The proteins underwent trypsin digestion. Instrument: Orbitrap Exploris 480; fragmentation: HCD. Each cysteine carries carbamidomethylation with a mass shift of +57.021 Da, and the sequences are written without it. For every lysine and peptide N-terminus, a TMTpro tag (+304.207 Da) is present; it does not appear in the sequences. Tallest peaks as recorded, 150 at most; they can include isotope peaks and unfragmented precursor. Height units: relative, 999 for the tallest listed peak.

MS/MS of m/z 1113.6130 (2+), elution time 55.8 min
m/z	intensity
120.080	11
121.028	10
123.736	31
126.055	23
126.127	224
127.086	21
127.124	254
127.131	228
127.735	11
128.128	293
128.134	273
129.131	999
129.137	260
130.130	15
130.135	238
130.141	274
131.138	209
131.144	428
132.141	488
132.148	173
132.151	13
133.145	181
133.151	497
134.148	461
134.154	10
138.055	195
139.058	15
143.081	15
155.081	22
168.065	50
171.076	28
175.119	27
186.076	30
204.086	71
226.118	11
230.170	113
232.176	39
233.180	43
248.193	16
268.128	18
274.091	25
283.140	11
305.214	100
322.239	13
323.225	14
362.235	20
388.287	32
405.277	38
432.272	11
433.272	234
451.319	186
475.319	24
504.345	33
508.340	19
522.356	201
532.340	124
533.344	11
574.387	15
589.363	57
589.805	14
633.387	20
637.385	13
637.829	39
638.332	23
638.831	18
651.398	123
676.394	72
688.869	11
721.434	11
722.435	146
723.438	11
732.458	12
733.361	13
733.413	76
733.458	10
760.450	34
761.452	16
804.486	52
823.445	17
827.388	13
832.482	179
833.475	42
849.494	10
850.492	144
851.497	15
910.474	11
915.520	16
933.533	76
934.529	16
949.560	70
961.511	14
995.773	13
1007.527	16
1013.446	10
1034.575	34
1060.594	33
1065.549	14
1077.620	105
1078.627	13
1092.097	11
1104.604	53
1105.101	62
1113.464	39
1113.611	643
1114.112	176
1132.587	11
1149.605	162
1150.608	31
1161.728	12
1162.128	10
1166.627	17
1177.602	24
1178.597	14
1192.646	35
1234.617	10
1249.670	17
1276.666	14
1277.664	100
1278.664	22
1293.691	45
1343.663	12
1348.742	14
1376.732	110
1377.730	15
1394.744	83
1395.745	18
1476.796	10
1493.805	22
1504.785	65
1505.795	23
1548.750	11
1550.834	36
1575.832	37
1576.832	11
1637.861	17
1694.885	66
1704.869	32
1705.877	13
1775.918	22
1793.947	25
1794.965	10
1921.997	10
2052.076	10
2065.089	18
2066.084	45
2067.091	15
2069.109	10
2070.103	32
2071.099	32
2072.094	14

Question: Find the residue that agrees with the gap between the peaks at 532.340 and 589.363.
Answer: The gap is 57.023, which matches glycine (G), residue mass 57.021.

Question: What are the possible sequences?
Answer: QVGSGVTTDQVQAEAK
Confidence: high
Could also be: n/a

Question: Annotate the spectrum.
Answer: 126.13: reporter, 127.12: reporter, 127.13: reporter, 128.13: reporter, 128.13: reporter, 129.13: reporter, 129.14: reporter, 130.13: reporter, 130.14: reporter, 130.14: reporter, 131.14: reporter, 131.14: reporter, 132.14: reporter, 132.15: reporter, 132.15: reporter, 133.15: reporter, 133.15: reporter, 134.15: reporter, 134.15: reporter, 305.21: whole tag, 405.28: a1, 433.27: b1, 451.32: y1, 504.35: a2, 522.36: y2, 532.34: b2, 533.34: b2 isotope, 589.36: b3, 633.39: y3-H2O, 651.40: y3, 676.39: b4, 688.87: y10-H2O 2+, 722.44: y4, 723.44: y4 isotope, 733.41: b5, 804.49: a6, 832.48: b6, 833.48: y5-NH3, 850.49: y5, 851.50: y5 isotope, 915.52: b7-H2O, 933.53: b7, 934.53: b7 isotope, 949.56: y6, 1034.58: b8, 1060.59: y7-NH3, 1077.62: y7, 1078.63: y7 isotope, 1104.60: parent-H2O 2+, 1105.10: parent-H2O 2+ isotope, 1113.61: parent 2+, 1114.11: parent 2+ isotope, 1132.59: b9-NH3, 1149.61: b9, 1150.61: b9 isotope, 1192.65: y8, 1249.67: a10, 1276.67: y9-NH3, 1277.66: b10, 1278.66: b10 isotope, 1293.69: y9, 1348.74: a11, 1376.73: b11, 1377.73: b11 isotope, 1394.74: y10, 1395.75: y10 isotope, 1476.80: y11-NH3, 1493.81: y11, 1504.79: b12, 1505.80: b12 isotope, 1550.83: y12, 1575.83: b13, 1576.83: b13 isotope, 1637.86: y13, 1694.89: y14, 1704.87: b14, 1705.88: b14 isotope, 1775.92: b15, 1793.95: y15, 1794.97: y15 isotope

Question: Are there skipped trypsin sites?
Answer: No missed cleavages.